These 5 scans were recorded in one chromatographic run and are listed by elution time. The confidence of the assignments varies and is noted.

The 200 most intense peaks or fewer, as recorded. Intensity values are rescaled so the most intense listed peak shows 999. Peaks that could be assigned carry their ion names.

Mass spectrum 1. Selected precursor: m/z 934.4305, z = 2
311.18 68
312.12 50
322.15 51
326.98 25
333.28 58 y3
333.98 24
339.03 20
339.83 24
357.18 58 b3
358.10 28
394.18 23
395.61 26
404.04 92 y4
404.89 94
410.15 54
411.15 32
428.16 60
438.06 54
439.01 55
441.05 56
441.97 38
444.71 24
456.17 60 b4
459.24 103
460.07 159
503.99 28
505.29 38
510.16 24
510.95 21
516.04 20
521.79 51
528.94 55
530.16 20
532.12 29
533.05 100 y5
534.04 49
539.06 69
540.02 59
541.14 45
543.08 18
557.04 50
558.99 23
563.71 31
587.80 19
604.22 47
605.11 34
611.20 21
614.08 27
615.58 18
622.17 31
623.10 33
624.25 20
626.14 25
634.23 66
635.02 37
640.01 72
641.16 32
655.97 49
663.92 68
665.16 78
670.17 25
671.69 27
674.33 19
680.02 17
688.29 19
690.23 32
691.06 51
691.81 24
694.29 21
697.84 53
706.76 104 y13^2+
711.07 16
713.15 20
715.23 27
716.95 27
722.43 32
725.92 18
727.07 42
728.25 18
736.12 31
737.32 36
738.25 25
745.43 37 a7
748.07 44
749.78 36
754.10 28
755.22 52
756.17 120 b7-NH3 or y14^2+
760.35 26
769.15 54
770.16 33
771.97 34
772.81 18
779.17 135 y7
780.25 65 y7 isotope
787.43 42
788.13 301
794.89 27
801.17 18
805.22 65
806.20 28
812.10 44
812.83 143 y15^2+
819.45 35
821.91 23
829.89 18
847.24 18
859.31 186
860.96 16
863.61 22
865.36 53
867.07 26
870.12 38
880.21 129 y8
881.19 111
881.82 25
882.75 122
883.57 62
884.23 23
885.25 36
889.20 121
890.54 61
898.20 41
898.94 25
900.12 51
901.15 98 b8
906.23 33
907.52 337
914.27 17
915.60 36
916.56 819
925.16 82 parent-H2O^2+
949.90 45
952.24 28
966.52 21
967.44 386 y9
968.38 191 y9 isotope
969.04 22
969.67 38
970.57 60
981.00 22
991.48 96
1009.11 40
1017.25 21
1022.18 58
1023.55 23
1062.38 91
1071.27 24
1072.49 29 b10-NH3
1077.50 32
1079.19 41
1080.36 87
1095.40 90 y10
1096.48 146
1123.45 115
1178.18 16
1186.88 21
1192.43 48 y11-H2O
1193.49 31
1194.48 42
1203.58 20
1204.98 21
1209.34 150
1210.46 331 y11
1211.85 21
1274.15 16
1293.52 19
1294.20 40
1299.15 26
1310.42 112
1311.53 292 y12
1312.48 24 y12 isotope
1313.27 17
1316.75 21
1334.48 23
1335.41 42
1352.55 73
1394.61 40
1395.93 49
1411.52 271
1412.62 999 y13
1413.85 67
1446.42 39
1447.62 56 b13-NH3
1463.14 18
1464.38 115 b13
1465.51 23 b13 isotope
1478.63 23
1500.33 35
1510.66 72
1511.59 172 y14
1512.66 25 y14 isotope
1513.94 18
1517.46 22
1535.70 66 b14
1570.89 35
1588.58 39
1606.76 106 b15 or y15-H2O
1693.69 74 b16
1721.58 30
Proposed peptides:
1. ENIVTTN(+0.98)QSTDMEAASR (confidence 0.45)
2. ENIVTTNQ(+0.98)STDMEAASR (confidence 0.40)

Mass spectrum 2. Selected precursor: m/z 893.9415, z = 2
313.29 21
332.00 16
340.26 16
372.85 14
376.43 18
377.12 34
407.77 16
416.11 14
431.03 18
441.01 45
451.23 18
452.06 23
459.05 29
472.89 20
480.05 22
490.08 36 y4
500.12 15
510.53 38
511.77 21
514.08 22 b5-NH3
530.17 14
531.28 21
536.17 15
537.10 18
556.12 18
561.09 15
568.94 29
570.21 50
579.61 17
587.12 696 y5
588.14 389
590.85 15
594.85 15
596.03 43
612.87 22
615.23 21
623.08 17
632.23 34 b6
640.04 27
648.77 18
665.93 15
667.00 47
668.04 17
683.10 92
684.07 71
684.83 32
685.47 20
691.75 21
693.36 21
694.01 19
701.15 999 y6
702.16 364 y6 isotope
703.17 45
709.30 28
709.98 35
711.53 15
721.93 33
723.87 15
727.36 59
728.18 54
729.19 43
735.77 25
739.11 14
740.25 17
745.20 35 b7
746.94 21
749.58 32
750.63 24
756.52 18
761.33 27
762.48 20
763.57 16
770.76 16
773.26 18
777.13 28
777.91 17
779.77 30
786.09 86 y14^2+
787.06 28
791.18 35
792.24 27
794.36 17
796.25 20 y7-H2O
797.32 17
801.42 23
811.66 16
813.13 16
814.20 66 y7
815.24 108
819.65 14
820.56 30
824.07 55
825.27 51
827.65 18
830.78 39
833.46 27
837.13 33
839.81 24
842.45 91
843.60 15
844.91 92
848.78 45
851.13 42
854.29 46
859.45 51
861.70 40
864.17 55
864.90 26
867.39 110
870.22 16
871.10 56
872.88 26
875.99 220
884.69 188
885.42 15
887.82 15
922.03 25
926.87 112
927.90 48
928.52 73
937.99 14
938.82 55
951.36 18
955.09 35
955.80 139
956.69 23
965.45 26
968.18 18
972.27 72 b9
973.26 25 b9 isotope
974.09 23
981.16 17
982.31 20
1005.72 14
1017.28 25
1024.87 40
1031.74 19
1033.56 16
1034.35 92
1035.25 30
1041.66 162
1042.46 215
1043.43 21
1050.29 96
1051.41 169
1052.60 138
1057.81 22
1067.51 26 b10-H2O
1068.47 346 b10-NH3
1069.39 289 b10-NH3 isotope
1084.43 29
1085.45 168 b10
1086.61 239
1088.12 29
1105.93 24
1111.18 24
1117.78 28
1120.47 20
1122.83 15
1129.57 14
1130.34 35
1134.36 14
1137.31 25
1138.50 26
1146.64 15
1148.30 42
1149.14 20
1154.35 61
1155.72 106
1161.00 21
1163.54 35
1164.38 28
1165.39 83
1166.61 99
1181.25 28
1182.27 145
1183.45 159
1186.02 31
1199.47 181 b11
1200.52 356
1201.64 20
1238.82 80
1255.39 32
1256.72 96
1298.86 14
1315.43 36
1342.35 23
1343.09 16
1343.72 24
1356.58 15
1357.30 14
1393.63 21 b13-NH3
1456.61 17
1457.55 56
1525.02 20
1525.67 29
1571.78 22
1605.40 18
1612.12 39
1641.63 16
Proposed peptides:
1. TNNNSTLNLINPNNDK selected as M+1 (confidence 0.40)
2. TNNNSTLNLIN(+0.98)PNNDK (confidence 0.40)
3. TNNNSTLNLINPNN(+0.98)DK (confidence 0.10)
Deamidation and a 13C precursor both add about 1 Da.

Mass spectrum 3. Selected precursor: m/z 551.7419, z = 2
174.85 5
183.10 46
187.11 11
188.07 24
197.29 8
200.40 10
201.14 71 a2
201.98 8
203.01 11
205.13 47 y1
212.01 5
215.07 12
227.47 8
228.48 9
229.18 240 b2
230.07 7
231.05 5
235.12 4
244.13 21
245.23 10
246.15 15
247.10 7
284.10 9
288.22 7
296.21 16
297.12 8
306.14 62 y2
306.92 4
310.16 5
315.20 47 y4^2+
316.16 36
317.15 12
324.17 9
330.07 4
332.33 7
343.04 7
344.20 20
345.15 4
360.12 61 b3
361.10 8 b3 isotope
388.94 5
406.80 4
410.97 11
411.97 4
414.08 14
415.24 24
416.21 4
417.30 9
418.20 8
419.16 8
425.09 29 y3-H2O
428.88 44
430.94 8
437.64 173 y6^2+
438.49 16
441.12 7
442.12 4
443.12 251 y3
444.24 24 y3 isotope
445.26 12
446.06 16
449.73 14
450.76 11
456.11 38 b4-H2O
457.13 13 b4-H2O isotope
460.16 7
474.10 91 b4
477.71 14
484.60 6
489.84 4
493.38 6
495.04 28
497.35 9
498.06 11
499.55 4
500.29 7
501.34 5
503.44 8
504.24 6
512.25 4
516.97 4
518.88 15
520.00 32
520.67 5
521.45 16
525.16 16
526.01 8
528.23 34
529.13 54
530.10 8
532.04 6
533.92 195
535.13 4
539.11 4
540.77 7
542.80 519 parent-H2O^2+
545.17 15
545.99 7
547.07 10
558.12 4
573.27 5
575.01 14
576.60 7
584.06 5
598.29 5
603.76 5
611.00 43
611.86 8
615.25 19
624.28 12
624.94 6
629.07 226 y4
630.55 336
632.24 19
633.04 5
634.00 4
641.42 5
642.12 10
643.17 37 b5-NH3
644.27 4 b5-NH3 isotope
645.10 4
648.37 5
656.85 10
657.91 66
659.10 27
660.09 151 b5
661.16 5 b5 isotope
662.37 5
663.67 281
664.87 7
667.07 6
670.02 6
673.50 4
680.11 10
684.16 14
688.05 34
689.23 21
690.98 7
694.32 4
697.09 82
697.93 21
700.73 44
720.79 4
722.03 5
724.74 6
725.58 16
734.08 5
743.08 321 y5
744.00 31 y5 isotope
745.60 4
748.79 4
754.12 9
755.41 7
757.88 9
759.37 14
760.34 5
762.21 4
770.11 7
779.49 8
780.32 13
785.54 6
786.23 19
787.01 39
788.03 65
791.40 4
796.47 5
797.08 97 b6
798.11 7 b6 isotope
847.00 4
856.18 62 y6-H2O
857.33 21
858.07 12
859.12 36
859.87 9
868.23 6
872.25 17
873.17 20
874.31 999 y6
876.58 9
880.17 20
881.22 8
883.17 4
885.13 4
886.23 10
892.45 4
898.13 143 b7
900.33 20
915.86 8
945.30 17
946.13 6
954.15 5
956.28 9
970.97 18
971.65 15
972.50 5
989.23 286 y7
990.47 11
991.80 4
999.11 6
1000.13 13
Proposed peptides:
1. IDMNWHTW (confidence 0.99)

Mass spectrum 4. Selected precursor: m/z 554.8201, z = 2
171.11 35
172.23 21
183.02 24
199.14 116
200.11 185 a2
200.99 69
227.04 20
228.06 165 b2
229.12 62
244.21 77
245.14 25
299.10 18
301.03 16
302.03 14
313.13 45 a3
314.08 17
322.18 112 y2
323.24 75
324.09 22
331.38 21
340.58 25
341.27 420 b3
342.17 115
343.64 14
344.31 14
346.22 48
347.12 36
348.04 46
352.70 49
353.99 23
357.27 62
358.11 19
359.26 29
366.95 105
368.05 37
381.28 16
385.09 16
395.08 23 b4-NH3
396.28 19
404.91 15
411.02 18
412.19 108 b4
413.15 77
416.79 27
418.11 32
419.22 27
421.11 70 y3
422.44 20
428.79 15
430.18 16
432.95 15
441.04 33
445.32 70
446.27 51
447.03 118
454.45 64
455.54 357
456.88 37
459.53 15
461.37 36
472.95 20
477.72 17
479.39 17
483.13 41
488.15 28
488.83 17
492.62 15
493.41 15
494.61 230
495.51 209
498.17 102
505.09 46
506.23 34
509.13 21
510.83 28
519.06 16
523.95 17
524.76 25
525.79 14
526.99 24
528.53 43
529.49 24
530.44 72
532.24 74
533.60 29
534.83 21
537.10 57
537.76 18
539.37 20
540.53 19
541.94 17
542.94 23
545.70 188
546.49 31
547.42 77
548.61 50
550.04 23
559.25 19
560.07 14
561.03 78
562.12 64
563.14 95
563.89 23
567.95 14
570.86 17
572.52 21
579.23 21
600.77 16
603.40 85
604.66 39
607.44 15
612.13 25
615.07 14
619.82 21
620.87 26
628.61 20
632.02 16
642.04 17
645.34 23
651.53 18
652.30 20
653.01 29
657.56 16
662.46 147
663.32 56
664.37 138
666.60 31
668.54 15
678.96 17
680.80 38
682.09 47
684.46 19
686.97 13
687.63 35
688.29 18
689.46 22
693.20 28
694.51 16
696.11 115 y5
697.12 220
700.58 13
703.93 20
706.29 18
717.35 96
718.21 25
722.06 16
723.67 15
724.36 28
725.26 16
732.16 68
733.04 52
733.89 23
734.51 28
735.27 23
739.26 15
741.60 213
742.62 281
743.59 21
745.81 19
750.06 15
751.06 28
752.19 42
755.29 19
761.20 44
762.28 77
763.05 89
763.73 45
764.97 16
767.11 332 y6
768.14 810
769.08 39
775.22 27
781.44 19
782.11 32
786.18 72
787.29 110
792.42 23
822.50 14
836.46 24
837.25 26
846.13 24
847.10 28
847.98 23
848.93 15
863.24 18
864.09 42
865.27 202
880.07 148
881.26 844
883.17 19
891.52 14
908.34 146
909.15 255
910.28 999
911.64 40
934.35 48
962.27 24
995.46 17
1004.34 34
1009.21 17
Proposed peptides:
1. NLIAFQVFR selected as M+1 (confidence 0.85)

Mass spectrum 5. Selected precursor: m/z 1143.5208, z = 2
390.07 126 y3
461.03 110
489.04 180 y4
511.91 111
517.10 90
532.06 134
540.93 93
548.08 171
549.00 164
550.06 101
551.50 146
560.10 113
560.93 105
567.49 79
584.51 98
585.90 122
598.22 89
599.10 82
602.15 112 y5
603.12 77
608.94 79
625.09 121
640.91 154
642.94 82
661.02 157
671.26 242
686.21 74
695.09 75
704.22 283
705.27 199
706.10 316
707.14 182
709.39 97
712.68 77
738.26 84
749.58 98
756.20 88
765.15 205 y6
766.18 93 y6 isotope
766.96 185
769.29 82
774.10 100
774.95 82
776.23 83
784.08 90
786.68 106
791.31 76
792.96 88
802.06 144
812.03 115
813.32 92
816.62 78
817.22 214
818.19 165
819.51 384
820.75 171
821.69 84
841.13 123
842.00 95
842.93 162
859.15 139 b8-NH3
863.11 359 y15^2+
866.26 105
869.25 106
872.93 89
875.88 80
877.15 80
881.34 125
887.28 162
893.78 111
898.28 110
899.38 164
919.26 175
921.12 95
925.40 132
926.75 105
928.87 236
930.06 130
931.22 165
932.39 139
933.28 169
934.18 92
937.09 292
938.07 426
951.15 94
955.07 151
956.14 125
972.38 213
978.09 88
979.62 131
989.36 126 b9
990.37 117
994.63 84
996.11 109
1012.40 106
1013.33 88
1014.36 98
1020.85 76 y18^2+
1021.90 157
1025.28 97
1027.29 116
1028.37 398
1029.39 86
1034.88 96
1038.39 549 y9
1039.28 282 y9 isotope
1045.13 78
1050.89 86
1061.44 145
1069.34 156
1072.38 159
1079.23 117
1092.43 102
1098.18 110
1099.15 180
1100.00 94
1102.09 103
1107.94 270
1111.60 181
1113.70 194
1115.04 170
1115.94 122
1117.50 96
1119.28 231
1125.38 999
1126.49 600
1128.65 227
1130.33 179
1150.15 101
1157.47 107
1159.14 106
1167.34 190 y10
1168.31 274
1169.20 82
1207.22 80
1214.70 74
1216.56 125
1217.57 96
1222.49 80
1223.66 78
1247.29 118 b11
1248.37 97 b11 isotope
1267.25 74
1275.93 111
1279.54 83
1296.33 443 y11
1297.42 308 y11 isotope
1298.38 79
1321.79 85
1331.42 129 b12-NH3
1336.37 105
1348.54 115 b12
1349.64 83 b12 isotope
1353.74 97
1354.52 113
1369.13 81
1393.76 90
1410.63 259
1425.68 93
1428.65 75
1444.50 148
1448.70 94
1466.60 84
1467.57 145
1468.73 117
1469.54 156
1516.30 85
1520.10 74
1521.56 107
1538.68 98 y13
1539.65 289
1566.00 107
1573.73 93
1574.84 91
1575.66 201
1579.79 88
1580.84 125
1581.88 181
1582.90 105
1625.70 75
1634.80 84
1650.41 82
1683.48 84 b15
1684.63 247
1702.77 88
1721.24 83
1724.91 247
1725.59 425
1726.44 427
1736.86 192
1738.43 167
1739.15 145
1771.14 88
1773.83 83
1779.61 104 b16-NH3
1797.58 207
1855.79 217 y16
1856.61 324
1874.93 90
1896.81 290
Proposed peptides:
1. MNAIMGEEIEETGDYIVNEK selected as M+1 (confidence 0.90)
2. MN(+0.98)AIMGEEIEETGDYIVNEK (confidence 0.10)
Deamidation and a 13C precursor both add about 1 Da.

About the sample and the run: Proteins were cut into peptides with trypsin. For these measurements the instrument was Orbitrap Fusion Lumos and fragmentation was done by CID. Fragment masses are of low resolution, good to about 0.5 m/z.